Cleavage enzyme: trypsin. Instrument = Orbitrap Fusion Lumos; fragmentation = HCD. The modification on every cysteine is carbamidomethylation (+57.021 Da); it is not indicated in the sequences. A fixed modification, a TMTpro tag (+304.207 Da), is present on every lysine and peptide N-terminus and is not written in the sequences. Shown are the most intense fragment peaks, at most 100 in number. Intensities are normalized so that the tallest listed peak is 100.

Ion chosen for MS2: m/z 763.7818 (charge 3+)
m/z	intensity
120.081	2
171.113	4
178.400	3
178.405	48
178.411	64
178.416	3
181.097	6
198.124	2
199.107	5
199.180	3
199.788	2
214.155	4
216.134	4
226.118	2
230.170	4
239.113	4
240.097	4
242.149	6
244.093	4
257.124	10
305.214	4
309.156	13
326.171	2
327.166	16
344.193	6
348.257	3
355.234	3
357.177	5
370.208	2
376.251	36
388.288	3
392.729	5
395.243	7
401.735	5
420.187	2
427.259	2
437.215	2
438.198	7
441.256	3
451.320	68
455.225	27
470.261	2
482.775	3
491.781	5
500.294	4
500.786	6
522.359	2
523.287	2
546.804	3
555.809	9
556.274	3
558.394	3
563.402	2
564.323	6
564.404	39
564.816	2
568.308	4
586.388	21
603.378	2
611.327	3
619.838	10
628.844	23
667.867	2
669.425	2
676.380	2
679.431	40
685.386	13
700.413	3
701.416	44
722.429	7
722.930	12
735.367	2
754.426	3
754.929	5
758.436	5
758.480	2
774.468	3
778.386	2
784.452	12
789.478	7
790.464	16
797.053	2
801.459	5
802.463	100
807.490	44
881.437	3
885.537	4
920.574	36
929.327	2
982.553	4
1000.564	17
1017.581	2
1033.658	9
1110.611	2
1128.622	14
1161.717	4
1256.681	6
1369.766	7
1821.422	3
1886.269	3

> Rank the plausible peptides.
APIDTPTQQLIQDIK
Certainty: 0.99

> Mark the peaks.
802.46 [b5] | 451.32 [y1] | 807.49 [y4] | 701.42 [b4] | 679.43 [y3] | 564.40 [y2] | 376.25 [b1] | 920.57 [y5] | 455.23 [internal-PTQQ] | 586.39 [b3] | 1000.56 [b7] | 327.17 [internal-PTQ] | 790.46 [y4-17] | 1128.62 [b8] | 309.16 [internal-PTQ-18] | 784.45 [b5-18] | 257.12 [internal-QQ] | 1033.66 [y6] | 395.24 [y4-18(2+)] | 789.48 [y4-18] | 1369.77 [b10] | 1256.68 [b9] | 181.10 [internal-TP-18] | 242.15 [internal-QL] | 199.11 [internal-TP] | 357.18 [internal-IQD] | 982.55 [b7-18] | 1161.72 [y7] | 244.09 [internal-QD] | 171.11 [internal-TP-28] | 305.21 [whole tag] | 568.31 [internal-PTQQL] | 214.16 [internal-QL-28] | 774.47 [a5] | 558.39 [a3] | 355.23 [internal-QLI] | 348.26 [a1] | 1110.61 [b8-18] | 326.17 [internal-PID] | 470.26 [internal-LIQD] | 370.21 [internal-QQL]

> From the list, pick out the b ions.
b1, b3, b4, b5, b7, b8, b9 and b10.

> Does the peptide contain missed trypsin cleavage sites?
It has none.